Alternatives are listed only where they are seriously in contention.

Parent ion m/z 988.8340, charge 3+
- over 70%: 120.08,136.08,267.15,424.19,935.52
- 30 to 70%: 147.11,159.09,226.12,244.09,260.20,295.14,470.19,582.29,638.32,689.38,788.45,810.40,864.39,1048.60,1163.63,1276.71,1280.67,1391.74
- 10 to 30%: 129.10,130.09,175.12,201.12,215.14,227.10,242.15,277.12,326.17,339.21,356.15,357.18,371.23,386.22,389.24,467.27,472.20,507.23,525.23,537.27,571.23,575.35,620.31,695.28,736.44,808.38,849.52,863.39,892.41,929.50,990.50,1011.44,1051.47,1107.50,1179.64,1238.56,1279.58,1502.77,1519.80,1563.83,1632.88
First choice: FFEITPEENPQLQDLDIFVNSVEIK (99%)
Modifications: none; Theoretical neutral mass: 2963.4804 Da; Precursor error: -0.1 ppm; Explained intensity: 67%; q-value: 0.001; Order not fixed by the main ion series: P6-N9, P10-Q11, N20-V22
Fragment matches: {"120.08": "Imm-F", "424.19": "b3", "935.52": "y8", "267.15": "a2", "295.14": "b2", "1163.63": "y10", "689.38": "y6", "226.12": "int PQ", "470.19": "int PEEN", "788.45": "y7", "147.11": "y1", "244.09": "int EN", "1048.60": "y9", "1391.74": "y12", "638.32": "b5", "1276.71": "y11", "260.20": "y2", "582.29": "int PQLQD", "1519.80": "y13", "357.18": "int LQD", "215.14": "int IT", "1107.50": "b9", "129.10": "y1-H2O", "277.12": "int FE", "386.22": "y7-NH3 2+", "389.24": "y3", "537.27": "b4", "356.15": "int PEE", "1632.88": "y14", "620.31": "b5-H2O", "130.09": "y1-NH3", "371.23": "y3-H2O", "227.10": "int PE", "929.50": "y16 2+", "1502.77": "y13-NH3", "242.15": "int QL"}

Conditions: Protein digestion was performed with trypsin. Which instrument and fragmentation? Q Exactive HF and HCD.